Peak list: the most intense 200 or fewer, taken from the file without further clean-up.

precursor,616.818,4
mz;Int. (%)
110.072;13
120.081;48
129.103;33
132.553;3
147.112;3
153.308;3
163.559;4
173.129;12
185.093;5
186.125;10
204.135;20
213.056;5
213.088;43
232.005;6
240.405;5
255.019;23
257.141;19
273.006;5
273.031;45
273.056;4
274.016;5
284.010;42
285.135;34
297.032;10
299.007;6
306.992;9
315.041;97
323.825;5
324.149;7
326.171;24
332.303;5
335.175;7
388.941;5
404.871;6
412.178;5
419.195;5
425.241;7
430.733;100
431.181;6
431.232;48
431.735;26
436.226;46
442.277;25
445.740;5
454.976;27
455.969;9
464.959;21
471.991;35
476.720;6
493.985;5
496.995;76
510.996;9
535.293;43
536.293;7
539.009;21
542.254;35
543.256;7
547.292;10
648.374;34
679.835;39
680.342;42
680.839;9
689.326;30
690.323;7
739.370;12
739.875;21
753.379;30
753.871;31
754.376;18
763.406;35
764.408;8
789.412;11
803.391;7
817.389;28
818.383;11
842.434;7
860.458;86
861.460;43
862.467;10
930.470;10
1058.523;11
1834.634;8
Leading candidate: HFWAFQLQGKDFVPDIVTMGK
Confidence in the match: 99%
Backbone bonds with an ion: 16 of 20
Neutral mass: 2463.243 Da
What each peak is:
y1 147.112
y2 204.135
y3 335.175
y4 436.226
y5 535.293
y6 648.374
y7 763.406
y8 860.458
y8++ 430.733
b2 285.135
b4 542.254
b5 689.326
b6 817.389
b7 930.470
b8 1058.523
b11++ 679.835
b12++ 753.379
y1-H2O 129.103
y2-H2O 186.125
y4-NH3 419.195
y8-H2O 842.434
a2 257.141
internal-PD-CO 185.093
internal-PD 213.088
internal-PDI 326.171
internal-VPDI 425.241
imm. H 110.072
imm. F 120.081
y8++ isotope 431.232
y8++ 2nd isotope 431.735
y5 isotope 536.293
b4 isotope 543.256
b11++ isotope 680.342
b11++ 2nd isotope 680.839
y7 isotope 764.408
y8 isotope 861.460
y8 2nd isotope 862.467

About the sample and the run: Material from Homo sapiens was analysed. The digesting enzyme was trypsin. Fragmented by HCD.